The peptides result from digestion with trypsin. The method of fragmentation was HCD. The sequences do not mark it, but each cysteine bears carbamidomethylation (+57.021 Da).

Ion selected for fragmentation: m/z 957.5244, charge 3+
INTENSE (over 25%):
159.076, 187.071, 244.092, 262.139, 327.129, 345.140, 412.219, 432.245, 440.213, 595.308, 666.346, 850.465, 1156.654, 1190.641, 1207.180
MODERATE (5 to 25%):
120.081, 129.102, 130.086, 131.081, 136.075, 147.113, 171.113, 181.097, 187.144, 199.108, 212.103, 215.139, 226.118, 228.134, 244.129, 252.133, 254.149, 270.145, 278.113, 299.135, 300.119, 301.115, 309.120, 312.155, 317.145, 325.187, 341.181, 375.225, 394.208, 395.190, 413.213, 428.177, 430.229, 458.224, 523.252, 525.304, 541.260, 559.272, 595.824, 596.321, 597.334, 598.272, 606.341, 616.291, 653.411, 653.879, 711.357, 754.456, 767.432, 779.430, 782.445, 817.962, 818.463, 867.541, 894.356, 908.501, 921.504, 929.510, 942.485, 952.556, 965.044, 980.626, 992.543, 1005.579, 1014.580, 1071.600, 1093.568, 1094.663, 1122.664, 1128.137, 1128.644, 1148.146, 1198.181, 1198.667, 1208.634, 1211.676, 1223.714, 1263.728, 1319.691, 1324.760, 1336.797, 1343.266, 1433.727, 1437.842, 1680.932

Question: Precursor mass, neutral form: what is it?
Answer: From (m/z − 1.00728) × 3 we get 2869.551 Da.

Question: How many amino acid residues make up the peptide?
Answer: 28 residues in total.

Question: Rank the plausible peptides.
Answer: DAGTITGLNVLRIINEPTAAAIAYGLDK
Confidence: high

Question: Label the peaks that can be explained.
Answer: y(1) at 147.113; y(2) at 262.139; y(3) at 375.225; y(4) at 432.245; y(5) at 595.308; y(6) at 666.346; y(7) at 779.430; y(8) at 850.465; y(9) at 921.504; y(10) at 992.543; y(12) at 1190.641; y(12)++ at 595.824; y(13) at 1319.691; y(14) at 1433.727; y(17)++ at 908.501; y(18)++ at 965.044; y(19)++ at 1014.580; y(20)++ at 1071.600; y(21)++ at 1128.137; y(22)++ at 1156.654; y(23)++ at 1207.180; y(24)++ at 1263.728; b(2) at 187.071; b(3) at 244.092; b(4) at 345.140; b(5) at 458.224; b(6) at 559.272; b(7) at 616.291; b(10) at 942.485; b(12) at 1211.676; b(12)++ at 606.341; b(13) at 1324.760; b(14) at 1437.842; b(16) at 1680.932; y(1)-H2O at 129.102; y(1)-NH3 at 130.086; y(2)-H2O at 244.129; y(19)-H2O++ at 1005.579; y(22)-NH3++ at 1148.146; y(23)-H2O++ at 1198.181; y(23)-NH3++ at 1198.667; b(4)-H2O at 327.129; b(5)-H2O at 440.213; b(6)-H2O at 541.260; b(12)-H2O++ at 597.334; b(13)-H2O++ at 653.879; a(2) at 159.076; a(4) at 317.145; a(5) at 430.229; internal GL at 171.113; internal PT-H2O at 181.097; internal TI-CO at 187.144; internal PT at 199.108; internal TI at 215.139; internal LN at 228.134; internal PTA-H2O at 252.133; internal PTA at 270.145; internal PTAA at 341.181; internal PTAAA at 412.219; internal PTAAAI at 525.304; Imm-Y at 136.075; y(12)++ isotope at 596.321; y(21)++ isotope at 1128.644

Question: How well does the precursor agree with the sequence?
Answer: Referenced to the computed m/z of 957.5256, the error is -1.2 ppm.

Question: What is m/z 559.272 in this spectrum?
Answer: That peak, m/z 559.272, is b(6): the first 6 residues (DAGTIT), charge 1+.